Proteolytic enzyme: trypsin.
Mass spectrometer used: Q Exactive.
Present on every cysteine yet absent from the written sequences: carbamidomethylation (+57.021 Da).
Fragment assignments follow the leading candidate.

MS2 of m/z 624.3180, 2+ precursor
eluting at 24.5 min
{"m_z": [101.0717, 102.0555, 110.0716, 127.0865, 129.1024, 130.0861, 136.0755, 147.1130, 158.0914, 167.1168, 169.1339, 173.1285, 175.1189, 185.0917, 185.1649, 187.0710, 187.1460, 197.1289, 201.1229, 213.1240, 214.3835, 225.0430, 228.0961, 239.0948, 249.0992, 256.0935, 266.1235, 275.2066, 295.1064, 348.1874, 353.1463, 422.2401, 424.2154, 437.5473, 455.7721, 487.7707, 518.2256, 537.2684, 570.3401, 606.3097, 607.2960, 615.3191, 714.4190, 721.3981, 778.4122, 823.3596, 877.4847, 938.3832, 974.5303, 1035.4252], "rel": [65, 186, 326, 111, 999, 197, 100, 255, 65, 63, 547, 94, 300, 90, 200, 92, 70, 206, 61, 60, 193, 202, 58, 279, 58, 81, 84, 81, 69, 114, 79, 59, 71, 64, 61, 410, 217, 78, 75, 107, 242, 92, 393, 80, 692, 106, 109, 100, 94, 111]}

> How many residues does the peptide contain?
The peptide has 12 residues.

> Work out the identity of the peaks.
147.1130 y1, 275.2066 y2, 422.2401 y3, 537.2684 y4, 721.3981 y6, 778.4122 y7, 877.4847 y8, 974.5303 y9, 487.7707 y9++, 187.0710 b2, 129.1024 y1-H2O, 130.0861 y1-NH3, 455.7721 y9-CH4SO++, 256.0935 b3-H2O, 353.1463 b4-H2O, 102.0555 a1, 615.3191 p-H2O++

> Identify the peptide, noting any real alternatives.
EGSPVGAIDM[Oxidation]KK 99%

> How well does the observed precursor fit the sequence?
Calc. m/z 624.3186, error -1.0 ppm.